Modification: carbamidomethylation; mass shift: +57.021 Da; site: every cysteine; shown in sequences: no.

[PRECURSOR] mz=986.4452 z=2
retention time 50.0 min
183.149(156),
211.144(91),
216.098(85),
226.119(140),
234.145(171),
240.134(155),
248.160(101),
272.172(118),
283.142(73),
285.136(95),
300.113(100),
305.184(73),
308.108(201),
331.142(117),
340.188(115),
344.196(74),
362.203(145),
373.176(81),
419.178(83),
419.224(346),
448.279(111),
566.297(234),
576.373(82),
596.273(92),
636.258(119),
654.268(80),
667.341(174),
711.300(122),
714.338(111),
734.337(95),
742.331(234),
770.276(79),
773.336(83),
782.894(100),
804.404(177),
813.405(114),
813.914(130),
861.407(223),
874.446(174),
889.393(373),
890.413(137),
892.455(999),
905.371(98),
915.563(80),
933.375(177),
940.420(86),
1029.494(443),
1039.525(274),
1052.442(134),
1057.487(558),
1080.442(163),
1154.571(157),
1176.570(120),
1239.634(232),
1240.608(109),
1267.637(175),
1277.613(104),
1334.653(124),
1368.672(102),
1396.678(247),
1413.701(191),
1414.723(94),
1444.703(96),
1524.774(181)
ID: YCWQGTHFPQTFGGGTK
Certainty: confident, 99%
Calculated mass: 1970.8734 Da
Error: +1.3 ppm
Explained intensity: 35%
Bonds covered: 11 of 16
Observed mass: 1970.876 Da
Peptide ends: one end was not made by the enzyme
Residues whose order the peaks leave open: Y1-Q4, P9-Q10, T16-K17
Annotated peaks: 892.455 [y9], 419.224 [y5], 1039.525 [y10], 566.297 [y6], 933.375 [b7], 874.446 [y9-18], 667.341 [y7], 1080.442 [b8], 362.203 [y4], 1052.442 [a8], 1334.653 [y13], 1176.570 [y11], 1277.613 [y12], 248.160 [y2], 905.371 [a7], 1444.703 [y14-18], 216.098 [int GGT], 344.196 [y4-18], 305.184 [y3]

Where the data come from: The digestion used trypsin. Fragmentation by HCD; spectra measured on Q Exactive.